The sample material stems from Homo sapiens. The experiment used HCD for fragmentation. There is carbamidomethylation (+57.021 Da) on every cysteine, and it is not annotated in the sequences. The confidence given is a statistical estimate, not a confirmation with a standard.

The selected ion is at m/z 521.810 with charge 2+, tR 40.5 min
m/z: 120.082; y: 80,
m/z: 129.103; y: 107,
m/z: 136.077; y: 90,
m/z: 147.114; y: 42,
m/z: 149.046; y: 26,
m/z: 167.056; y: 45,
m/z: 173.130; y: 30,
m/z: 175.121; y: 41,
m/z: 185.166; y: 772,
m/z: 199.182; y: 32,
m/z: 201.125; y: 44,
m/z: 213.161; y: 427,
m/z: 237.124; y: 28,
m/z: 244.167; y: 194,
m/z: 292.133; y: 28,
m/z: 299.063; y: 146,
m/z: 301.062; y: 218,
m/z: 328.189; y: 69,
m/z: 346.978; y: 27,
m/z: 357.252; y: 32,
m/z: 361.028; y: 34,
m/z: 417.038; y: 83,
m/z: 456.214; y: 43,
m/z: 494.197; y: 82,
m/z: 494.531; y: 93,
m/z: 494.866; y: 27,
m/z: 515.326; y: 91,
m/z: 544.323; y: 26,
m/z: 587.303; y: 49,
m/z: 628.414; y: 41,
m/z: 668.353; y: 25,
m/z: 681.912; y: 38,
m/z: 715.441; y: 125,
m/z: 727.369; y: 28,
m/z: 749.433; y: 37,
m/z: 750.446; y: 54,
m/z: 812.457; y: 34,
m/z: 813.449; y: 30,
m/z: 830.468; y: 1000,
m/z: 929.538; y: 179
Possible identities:
* IVDSLSALPK, 90%
What each peak is:
m/z: 120.082; y: 80; label: unassigned,
m/z: 129.103; y: 107; label: y1-H2O,
m/z: 136.077; y: 90; label: unassigned,
m/z: 147.114; y: 42; label: y1,
m/z: 149.046; y: 26; label: unassigned,
m/z: 167.056; y: 45; label: unassigned,
m/z: 173.130; y: 30; label: int(SL-CO),
m/z: 175.121; y: 41; label: unassigned,
m/z: 185.166; y: 772; label: a2,
m/z: 199.182; y: 32; label: unassigned,
m/z: 201.125; y: 44; label: int(SL),
m/z: 213.161; y: 427; label: b2,
m/z: 237.124; y: 28; label: unassigned,
m/z: 244.167; y: 194; label: y2,
m/z: 292.133; y: 28; label: unassigned,
m/z: 299.063; y: 146; label: unassigned,
m/z: 301.062; y: 218; label: unassigned,
m/z: 328.189; y: 69; label: b3,
m/z: 346.978; y: 27; label: unassigned,
m/z: 357.252; y: 32; label: y3,
m/z: 361.028; y: 34; label: unassigned,
m/z: 417.038; y: 83; label: unassigned,
m/z: 456.214; y: 43; label: unassigned,
m/z: 494.197; y: 82; label: unassigned,
m/z: 494.531; y: 93; label: unassigned,
m/z: 494.866; y: 27; label: unassigned,
m/z: 515.326; y: 91; label: y5,
m/z: 544.323; y: 26; label: unassigned,
m/z: 587.303; y: 49; label: unassigned,
m/z: 628.414; y: 41; label: y6,
m/z: 668.353; y: 25; label: unassigned,
m/z: 681.912; y: 38; label: unassigned,
m/z: 715.441; y: 125; label: y7,
m/z: 727.369; y: 28; label: unassigned,
m/z: 749.433; y: 37; label: unassigned,
m/z: 750.446; y: 54; label: unassigned,
m/z: 812.457; y: 34; label: y8-H2O,
m/z: 813.449; y: 30; label: y8-NH3,
m/z: 830.468; y: 1000; label: y8,
m/z: 929.538; y: 179; label: y9